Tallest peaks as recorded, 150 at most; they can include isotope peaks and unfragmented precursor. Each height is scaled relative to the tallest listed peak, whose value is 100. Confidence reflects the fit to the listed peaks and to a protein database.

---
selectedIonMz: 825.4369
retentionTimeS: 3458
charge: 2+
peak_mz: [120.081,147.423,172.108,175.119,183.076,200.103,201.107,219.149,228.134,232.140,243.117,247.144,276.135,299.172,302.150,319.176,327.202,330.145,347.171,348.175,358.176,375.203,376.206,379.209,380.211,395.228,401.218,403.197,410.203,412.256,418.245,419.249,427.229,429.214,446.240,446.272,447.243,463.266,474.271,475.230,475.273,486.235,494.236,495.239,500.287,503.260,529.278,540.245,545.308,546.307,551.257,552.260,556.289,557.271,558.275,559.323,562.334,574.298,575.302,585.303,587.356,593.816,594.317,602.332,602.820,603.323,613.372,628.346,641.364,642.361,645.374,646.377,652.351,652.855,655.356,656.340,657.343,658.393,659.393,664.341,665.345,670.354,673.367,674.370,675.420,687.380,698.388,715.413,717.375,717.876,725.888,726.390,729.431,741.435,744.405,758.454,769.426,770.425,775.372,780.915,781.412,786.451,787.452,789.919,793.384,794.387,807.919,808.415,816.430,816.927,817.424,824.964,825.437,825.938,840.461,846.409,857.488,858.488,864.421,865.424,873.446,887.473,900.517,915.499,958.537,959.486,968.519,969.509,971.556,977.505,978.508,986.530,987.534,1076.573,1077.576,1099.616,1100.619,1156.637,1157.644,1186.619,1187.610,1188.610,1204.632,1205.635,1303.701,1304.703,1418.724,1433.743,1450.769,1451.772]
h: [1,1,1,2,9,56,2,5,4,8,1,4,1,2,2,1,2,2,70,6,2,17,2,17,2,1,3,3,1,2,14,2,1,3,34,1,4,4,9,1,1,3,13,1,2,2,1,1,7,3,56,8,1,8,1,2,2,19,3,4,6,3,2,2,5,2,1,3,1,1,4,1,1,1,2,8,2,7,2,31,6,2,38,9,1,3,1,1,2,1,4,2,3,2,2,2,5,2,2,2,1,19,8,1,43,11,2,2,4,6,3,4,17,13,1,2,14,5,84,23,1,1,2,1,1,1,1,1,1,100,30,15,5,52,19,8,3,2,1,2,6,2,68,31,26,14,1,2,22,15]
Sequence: AQFVQVLAEIGDFGR (prob. 0.99)
Observed mass: 1648.859 Da
Explained peaks:
y1+: 175.119
y2+: 232.140
y3+: 379.209
y4+: 494.236
y5+: 551.257
y6+: 664.341
y7+: 793.384
y8+: 864.421
y9+: 977.505
y10+: 1076.573
y11+: 1204.632
y11++: 602.820
y12+: 1303.701
y12++: 652.351
y13+: 1450.769
y13++: 725.888
y14++: 789.919
b2+: 200.103
b3+: 347.171
b4+: 446.240
b5+: 574.298
b6+: 673.367
b7+: 786.451
b8+: 857.488
b9+: 986.530
b10+: 1099.616
b11+: 1156.637
b13+: 1418.724
y7-H2O+: 775.372
y8-H2O+: 846.409
y9-H2O+: 959.486
y11-H2O+: 1186.619
y11-NH3+: 1187.610
y11-H2O++: 593.816
y13-NH3+: 1433.743
y13-NH3++: 717.375
y14-H2O++: 780.915
b2-NH3+: 183.076
b3-NH3+: 330.145
b4-NH3+: 429.214
b5-H2O+: 556.289
b5-NH3+: 557.271
b6-H2O+: 655.356
b6-NH3+: 656.340
b7-NH3+: 769.426
b8-NH3+: 840.461
b9-H2O+: 968.519
b9-NH3+: 969.509
a2+: 172.108
a3+: 319.176
a4+: 418.245
a5+: 546.307
a6+: 645.374
a7+: 758.454
a9+: 958.537
precursor-H2O++: 816.430
precursor-NH3++: 816.927
precursor++: 825.437
internal-FV-CO: 219.149
internal-VQ: 228.134
internal-FV: 247.144
internal-QF: 276.135
internal-VQV: 327.202
internal-QFV: 375.203
internal-QVLA: 412.256
internal-FVQV: 474.271
internal-QFVQ: 503.260
imm F: 120.081
b2+ 13C: 201.107
b3+ 13C: 348.175
internal-QFV 13C: 376.206
y3+ 13C: 380.211
a4+ 13C: 419.249
b4+ 13C: 447.243
internal-FVQV 13C: 475.273
y4+ 13C: 495.239
y5+ 13C: 552.260
b5-NH3+ 13C: 558.275
b5+ 13C: 575.302
y11-H2O++ 13C: 594.317
y11++ 13C: 603.323
a6+ 13C: 646.377
y12++ 13C: 652.855
b6-NH3+ 13C: 657.343
y6+ 13C: 665.345
b6+ 13C: 674.370
y13-NH3++ 13C: 717.876
y13++ 13C: 726.390
b7-NH3+ 13C: 770.425
y14-H2O++ 13C: 781.412
b7+ 13C: 787.452
y7+ 13C: 794.387
precursor-NH3++ 13C: 817.424
precursor++ 13C: 825.938
b8+ 13C: 858.488
y8+ 13C: 865.424
y9+ 13C: 978.508
b9+ 13C: 987.534
y10+ 13C: 1077.576
b10+ 13C: 1100.619
b11+ 13C: 1157.644
y11-NH3+ 13C: 1188.610
y11+ 13C: 1205.635
y12+ 13C: 1304.703
y13+ 13C: 1451.772

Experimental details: Sample conditions: run type: standard. Fragmentation | HCD. Sample: chemically synthesised peptides.